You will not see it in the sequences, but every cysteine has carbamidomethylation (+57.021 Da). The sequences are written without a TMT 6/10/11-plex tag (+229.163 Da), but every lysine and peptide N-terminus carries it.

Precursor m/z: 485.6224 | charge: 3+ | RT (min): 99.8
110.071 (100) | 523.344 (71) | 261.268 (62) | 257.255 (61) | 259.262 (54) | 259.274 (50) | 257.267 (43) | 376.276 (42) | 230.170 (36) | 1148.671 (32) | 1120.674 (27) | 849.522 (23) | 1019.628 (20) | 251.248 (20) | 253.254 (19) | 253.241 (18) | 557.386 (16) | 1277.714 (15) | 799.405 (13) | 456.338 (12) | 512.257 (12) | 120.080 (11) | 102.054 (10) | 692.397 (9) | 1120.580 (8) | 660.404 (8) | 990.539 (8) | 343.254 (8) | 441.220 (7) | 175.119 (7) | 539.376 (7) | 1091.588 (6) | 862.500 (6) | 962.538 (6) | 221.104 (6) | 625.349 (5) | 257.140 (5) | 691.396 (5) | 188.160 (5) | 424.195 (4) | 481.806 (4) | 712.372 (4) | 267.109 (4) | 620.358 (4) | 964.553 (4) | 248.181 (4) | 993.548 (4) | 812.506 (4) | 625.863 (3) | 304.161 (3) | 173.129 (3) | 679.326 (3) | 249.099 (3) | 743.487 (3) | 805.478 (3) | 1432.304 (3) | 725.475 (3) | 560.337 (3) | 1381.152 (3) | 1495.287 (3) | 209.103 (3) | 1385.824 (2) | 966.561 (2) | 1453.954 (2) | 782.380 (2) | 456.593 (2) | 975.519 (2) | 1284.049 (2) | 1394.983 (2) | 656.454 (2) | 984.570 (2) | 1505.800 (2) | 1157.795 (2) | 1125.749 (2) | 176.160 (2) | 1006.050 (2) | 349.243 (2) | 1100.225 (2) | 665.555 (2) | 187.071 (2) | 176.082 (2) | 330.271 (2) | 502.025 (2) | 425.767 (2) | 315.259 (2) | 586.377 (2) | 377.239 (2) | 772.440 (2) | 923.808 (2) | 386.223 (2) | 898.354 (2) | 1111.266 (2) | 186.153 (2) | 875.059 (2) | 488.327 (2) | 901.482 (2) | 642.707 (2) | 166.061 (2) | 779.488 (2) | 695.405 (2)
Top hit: ILTVSSLAHER
How sure: 0.99
Lower-ranked matches: none found
Precursor error: -0.1 ppm
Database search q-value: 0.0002
From protein: Uncharacterized protein (MGAL_10B083027, A0A8B6GMW0)
Order not fixed by the main ion series: S6-L7
Peak annotations: 102.05 -> E immonium, 110.07 -> H immonium, 175.12 -> y1, 230.17 -> intact tag, 304.16 -> y2, 315.26 -> a1, 343.25 -> b1, 424.20 -> y3-NH3, 441.22 -> y3, 456.34 -> b2, 512.26 -> y4, 539.38 -> b3-H2O, 557.39 -> b3, 656.45 -> b4, 712.37 -> y6, 725.48 -> b5-H2O, 743.49 -> b5, 782.38 -> y7-NH3, 799.41 -> y7, 812.51 -> b6-H2O
Likely co-fragmented peptide: FKDLGEEHFK (4+), giving 376.28 -> y1, 523.34 -> y2, 660.40 -> y3, 849.52 -> b3, 1019.63 -> b5, 1148.67 -> b6, 1277.71 -> b7

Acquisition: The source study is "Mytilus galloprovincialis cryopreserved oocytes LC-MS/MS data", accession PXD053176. Sample source (organism): Mytilus galloprovincialis. Experimental condition: material: oocytes; multiplexed conditions: seawater control, DMSO 1.5 M, ethylene glycol 1.5 M, each cryoprotectant with flash freezing or monitored slow freezing; fraction: 6. Enzyme used for proteolysis: trypsin. The mass spectrometer was LTQ Orbitrap Elite.